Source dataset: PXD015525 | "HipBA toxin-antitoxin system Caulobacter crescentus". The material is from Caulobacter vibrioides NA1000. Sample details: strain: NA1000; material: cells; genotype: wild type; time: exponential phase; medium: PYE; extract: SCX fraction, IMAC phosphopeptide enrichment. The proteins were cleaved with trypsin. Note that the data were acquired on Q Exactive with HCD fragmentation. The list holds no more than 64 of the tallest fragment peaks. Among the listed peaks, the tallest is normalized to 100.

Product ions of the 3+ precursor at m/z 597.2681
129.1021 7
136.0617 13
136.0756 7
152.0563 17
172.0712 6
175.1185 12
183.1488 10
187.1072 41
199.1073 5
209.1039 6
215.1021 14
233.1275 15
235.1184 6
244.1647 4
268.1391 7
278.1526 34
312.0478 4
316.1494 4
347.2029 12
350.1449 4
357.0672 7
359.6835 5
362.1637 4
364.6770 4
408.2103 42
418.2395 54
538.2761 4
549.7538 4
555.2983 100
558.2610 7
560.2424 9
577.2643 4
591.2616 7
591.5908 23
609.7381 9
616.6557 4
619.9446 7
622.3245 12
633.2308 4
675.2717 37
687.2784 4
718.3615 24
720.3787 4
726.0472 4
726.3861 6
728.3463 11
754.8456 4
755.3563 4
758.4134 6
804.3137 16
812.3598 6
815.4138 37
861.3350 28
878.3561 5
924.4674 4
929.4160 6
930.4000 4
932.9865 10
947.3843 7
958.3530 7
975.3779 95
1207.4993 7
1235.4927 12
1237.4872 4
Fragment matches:
136.0756	immonium Y
172.0712	int GN
175.1185	y(1)
209.1039	int HA
268.1391	b(2)
278.1526	y(5)^2
347.2029	y(3)
359.6835	y(6)^2
408.2103	y(7)^2
418.2395	y(4)
538.2761	y(5)-NH3
549.7538	y(10)-NH3^2
555.2983	y(5)
558.2610	y(10)^2
560.2424	b(4)
591.2616	parent-H2O^3
591.5908	parent-NH3^3
609.7381	b(10)-NH3^2
675.2717	b(5)
718.3615	y(6)
804.3137	b(6)
815.4138	y(7)
861.3350	b(7)
947.3843	a(8)
958.3530	b(8)-NH3
975.3779	b(8)
1207.4993	a(10)
1235.4927	b(10)
Top hit: (-17.03)-QRYEDEGNPYHATAR
Probability correct: 99%
Mods: cyclisation to pyroglutamate on the N-terminus; Calculated monoisotopic mass: 1788.7816 Da; Precursor mass error: +0.5 ppm; Taxon: Caulobacter vibrioides; Residues whose order the peaks leave open: Q1-R2, Y3-E4, T13-A14